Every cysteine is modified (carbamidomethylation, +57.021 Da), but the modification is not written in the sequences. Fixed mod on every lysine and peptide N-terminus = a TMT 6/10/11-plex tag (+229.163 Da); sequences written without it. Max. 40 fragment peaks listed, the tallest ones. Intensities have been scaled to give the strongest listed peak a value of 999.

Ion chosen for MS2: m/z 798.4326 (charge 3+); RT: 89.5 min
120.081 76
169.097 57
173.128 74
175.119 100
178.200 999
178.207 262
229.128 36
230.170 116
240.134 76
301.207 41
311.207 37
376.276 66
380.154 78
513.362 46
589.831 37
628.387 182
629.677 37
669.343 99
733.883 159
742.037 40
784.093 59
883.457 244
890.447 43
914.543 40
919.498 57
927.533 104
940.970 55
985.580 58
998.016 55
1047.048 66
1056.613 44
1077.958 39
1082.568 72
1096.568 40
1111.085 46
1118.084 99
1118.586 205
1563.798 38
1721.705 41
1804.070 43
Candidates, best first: {"AVLDVAETGTEAAAATGVIGGIR, carrying a sodium ion in place of a proton (+21.982 Da) at an undetermined site": "tentative"}
Precursor neutral mass: 2392.276 Da
Labelled peaks:
175.119  y1
230.170  intact tag
301.207  b1
513.362  b3
628.387  b4
733.883  y16^2
883.457  y19^2
914.543  y10
927.533  b7
940.970  y20^2
985.580  y11
1047.048  y22^2
1056.613  y12

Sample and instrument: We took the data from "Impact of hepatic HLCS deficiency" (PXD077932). organism=Mus musculus. Liver lysed in 8 M urea/TEAB, digested with LysC and trypsin, TMT 10-plex labelled, basic pH reverse-phase fractionation into 24 fractions, each run 2 h on Easy nLC 1200 with Orbitrap Fusion Lumos, HCD MS2. The sample: run type: fraction series; material: liver; genotype: Hlcs floxed; time: 24 h fasted; tmt mix: eGFP-injected control and iCre-injected Hlcs liver knockout; fraction: 1. Proteolytic enzyme: trypsin. Peptides were fragmented with HCD and the spectra were recorded on Orbitrap Fusion Lumos.